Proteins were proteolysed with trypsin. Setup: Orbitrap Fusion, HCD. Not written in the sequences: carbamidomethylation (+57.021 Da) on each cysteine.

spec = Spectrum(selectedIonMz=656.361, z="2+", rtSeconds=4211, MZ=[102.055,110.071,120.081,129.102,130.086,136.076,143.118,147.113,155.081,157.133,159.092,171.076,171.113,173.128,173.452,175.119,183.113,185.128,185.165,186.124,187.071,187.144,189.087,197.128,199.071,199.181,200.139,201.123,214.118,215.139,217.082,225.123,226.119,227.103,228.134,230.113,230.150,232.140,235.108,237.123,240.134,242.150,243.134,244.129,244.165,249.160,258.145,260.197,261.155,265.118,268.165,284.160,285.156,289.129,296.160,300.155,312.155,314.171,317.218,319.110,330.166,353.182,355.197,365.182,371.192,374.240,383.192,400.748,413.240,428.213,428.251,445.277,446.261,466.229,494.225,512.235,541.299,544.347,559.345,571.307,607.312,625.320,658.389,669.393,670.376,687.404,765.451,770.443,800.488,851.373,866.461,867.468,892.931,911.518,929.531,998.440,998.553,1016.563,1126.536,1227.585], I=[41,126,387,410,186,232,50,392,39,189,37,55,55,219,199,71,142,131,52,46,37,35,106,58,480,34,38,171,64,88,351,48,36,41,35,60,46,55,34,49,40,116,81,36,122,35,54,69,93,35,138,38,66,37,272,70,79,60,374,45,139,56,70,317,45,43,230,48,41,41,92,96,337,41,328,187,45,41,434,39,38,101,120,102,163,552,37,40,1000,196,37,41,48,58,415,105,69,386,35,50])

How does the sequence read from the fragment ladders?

The neutral mass is 1310.707 Da for the 2+ precursor at m/z 656.361.

y series, reading in from the C-terminus, initial value water plus a proton (19.018):
y1 147.113: +128.095 = K
y2 260.197: +113.084 = L/I
y3 317.218: +57.021 = G
y4 446.261: +129.043 = E
y5 559.345: +113.084 = L/I
y6 687.404: +128.059 = Q
y7 800.488: +113.084 = L/I
y8 929.531: +129.043 = E
y9 1016.563: +87.032 = S
Going from the last y ion to the whole peptide (MH+): 295.15 = an unresolved gap

Reading the b ions from the N-terminus, with a proton (1.007) as the start:
b 296.160: +295.153 = an unresolved gap
b 383.192: +87.032 = S
b 512.235: +129.043 = E
b 625.320: +113.085 = L/I
b 866.461: +241.141 = possibly L/I + Q (order not shown)

From these steps alone: [295.153 Da]SELQLEGLK. Read L as L or I.

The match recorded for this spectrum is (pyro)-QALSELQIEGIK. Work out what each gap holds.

- (pyro)-QAL: calculated 295.153, observed 295.153
Whole peptide: calculated 1310.708 Da, measured 1310.707.

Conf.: confident, 99%
Fragment matches: 800.49 [y7]; 687.40 [y6]; 199.07 [int(SE-H2O)]; 559.35 [y5]; 929.53 [y8]; 129.10 [y1-H2O]; 147.11 [y1]; 1016.56 [y9]; 317.22 [y3]; 217.08 [int(SE)]; 446.26 [y4]; 494.23 [b5-H2O]; 365.18 [b4-H2O]; 296.16 [b3]; 383.19 [b4]; 173.13 [int(LS-CO)]; 157.13 [int(AL-CO)]; 512.24 [b5]; 130.09 [y1-NH3]; 201.12 [int(LS)]; 670.38 [y6-NH3]; 183.11 [int(LS-H2O)]; 330.17 [int(LSE)]; 268.17 [a3]; 185.13 [int(AL)]; 242.15 [int(LQ)]; 189.09 [int(SE-CO)]; 669.39 [y6-H2O]; 625.32 [b6]; 428.25 [y4-H2O]; 215.14 [int(EL-CO)]; 243.13 [int(EL)]; 312.16 [int(LSE-H2O)]; 300.16 [int(IEG)]; 355.20 [a4]; 260.20 [y2]; 998.55 [y9-H2O]; 911.52 [y8-H2O]; 353.18 [int(ELQ-H2O)]; 171.11 [int(GI)]; 143.12 [int(GI-CO)]; 400.75 [y7²⁺]; 225.12 [int(EL-H2O)]; 371.19 [int(ELQ)]; 867.47 [b8 13C]; 102.06 [imm. E]; 428.21 [int(QIEG)]; 413.24 [int(IEGI)]; 155.08 [a2]; 607.31 [b6-H2O]; 866.46 [b8]; 187.07 [int(EG)]